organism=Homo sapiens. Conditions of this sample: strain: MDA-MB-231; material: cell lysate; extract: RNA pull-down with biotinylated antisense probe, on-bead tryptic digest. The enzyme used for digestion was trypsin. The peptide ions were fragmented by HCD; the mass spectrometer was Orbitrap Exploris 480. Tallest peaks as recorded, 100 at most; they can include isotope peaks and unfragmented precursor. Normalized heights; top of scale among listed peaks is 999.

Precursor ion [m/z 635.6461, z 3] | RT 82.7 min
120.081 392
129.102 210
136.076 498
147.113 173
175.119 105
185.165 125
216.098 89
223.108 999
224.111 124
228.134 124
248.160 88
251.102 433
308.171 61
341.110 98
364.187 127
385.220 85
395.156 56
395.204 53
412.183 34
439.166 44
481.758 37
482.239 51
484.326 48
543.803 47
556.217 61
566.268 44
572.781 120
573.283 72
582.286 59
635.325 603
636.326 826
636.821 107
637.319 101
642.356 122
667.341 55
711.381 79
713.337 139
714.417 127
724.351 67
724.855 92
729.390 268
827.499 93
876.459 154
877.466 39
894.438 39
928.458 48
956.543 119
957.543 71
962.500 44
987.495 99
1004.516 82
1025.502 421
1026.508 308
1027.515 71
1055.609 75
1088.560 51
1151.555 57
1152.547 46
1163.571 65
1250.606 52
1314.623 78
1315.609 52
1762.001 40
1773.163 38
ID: SYLVQYM(+15.99)QFSGSLHTK
Posterior probability: 0.99
Mods: oxidation on M7; Elemental formula: C86H129N21O26S; Calculated monoisotopic mass: 1903.9138 Da; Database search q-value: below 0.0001; From protein: Regulator of nonsense transcripts 1 (UPF1, Q92900); Protein positions: 812-827; Order not fixed by the main ion series: S1-Y2, V4-Q5, G11-L13
Fragment annotation:
m/z 147.113: y1
m/z 248.160: y2
m/z 385.220: y3
m/z 642.356: y6
m/z 729.390: y7
m/z 876.459: y8
m/z 1004.516: y9
m/z 1151.555: y10
m/z 1314.623: y11
m/z 251.102: b2
m/z 364.187: b3
m/z 129.102: y1-H2O
m/z 711.381: y7-H2O
m/z 987.495: y9-NH3
m/z 223.108: a2
m/z 228.134: int(VQ)
m/z 395.204: int(GSLH)
m/z 439.166: int(QYM(+15.99))
m/z 120.081: Imm-F
m/z 136.076: Imm-Y
m/z 224.111: a2 iso1
m/z 877.466: y8 iso1